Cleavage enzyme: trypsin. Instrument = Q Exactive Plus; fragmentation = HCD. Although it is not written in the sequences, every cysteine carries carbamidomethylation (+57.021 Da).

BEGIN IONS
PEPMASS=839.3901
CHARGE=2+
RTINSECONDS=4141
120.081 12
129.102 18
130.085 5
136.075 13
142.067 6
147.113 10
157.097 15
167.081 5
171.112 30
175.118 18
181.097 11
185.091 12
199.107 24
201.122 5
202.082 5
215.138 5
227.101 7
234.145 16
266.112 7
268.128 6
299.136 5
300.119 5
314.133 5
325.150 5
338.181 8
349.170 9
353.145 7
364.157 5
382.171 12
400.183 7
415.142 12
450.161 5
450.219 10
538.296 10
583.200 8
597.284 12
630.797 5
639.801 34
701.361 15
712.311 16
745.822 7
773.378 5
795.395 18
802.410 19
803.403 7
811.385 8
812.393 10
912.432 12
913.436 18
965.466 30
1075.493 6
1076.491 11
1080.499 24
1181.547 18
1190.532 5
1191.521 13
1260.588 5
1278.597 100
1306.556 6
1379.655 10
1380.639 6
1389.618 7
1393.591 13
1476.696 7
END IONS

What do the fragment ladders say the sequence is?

Neutral mass 1676.766 Da (precursor m/z 839.3901, 2+).

y series, read from the C-terminus, starting from water plus a proton (19.018):
y1 175.118: +156.100 = R
y2 338.181: +163.063 = Y
y4 538.296: +200.115 = a gap consistent with L/I + S, or T + V
y5 701.361: +163.065 = Y
y6 802.410: +101.049 = T
y7 965.466: +163.056 = Y
y8 1080.499: +115.033 = D
y9 1181.547: +101.048 = T
y10 1278.597: +97.050 = P
y11 1379.655: +101.058 = T
y12 1476.696: +97.041 = P
Gap between the last y ion and the whole peptide (MH+): 201.08 = a gap consistent with N + S

With a proton (1.007) as the starting point, the b ladder from the N-terminus reads:
b? 202.082: +201.075 = a gap consistent with N + S
b? 299.136: +97.054 = P
b? 400.183: +101.047 = T

That gives <201.075>PTPTDYTY<200.115>YR; these steps do not settle the rest.

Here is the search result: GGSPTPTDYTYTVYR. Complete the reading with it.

- GGS: calculated 201.075, observed 201.075
- TV: calculated 200.116, observed 200.115
The whole peptide comes to 1676.768 Da, against 1676.766 measured.

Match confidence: 99%
Matched peaks:
y_1: 175.12
y_2: 338.18
y_4: 538.30
y_5: 701.36
y_6: 802.41
y_7: 965.47
y_8: 1080.50
y_9: 1181.55
y_10: 1278.60
y_10^2: 639.80
y_11: 1379.66
y_12: 1476.70
b_3: 202.08
b_4: 299.14
b_5: 400.18
y_10-H2O: 1260.59
y_10-H2O^2: 630.80
b_5-H2O: 382.17
internal SP-CO: 157.10
internal SP-H2O: 167.08
internal PT-CO: 171.11
internal PT-H2O: 181.10
internal SP: 185.09
internal PT: 199.11
internal TV: 201.12
internal PTD: 314.13
immonium Y: 136.08